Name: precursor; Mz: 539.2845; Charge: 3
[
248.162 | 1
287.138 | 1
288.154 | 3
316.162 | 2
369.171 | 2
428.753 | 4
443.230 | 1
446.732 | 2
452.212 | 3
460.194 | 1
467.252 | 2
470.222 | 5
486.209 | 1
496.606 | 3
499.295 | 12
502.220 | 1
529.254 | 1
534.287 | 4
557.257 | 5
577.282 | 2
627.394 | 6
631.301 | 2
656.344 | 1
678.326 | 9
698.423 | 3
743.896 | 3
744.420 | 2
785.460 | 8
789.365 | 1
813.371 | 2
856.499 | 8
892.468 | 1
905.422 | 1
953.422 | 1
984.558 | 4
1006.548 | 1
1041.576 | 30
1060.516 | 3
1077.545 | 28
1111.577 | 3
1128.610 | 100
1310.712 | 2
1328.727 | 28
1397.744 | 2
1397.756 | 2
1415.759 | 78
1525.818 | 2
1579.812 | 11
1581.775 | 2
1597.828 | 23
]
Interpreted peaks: 499.295 [y4]; 627.394 [y5 +K]; 698.423 [y6 +A]; 785.460 [y7 +S]; 856.499 [y8 +A]; 428.753 [y8²⁺]; 984.558 [y9 +Q]; 1041.576 [y10 +G]; 1128.610 [y11 +S]; 1328.727 [y12 +K[+72.0211]]; 1415.759 [y13 +S]; 743.896 [y14²⁺ +A]; 1111.577 [y11-NH3]; 1310.712 [y12-H2O]; 1397.744 [y13-H2O]; 470.222 [b4-H2O]; 557.257 [b5-H2O]; 813.371 [b8-H2O]; 288.154 [internal SK[+72.0211]]
Call: EASK[+72.0211]SGQASAKPNLR, 75%

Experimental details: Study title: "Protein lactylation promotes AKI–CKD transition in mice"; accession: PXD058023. Source species: Mus musculus. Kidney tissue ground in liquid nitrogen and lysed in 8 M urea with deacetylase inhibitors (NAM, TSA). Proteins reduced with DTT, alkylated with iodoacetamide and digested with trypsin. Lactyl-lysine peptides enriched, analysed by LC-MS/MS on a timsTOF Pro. Conditions of this sample: material: kidney. The enzyme used for digestion was trypsin. Instrument: timsTOF Pro. Fragment peaks have been charge-reduced to 1+ wherever their charge could be determined.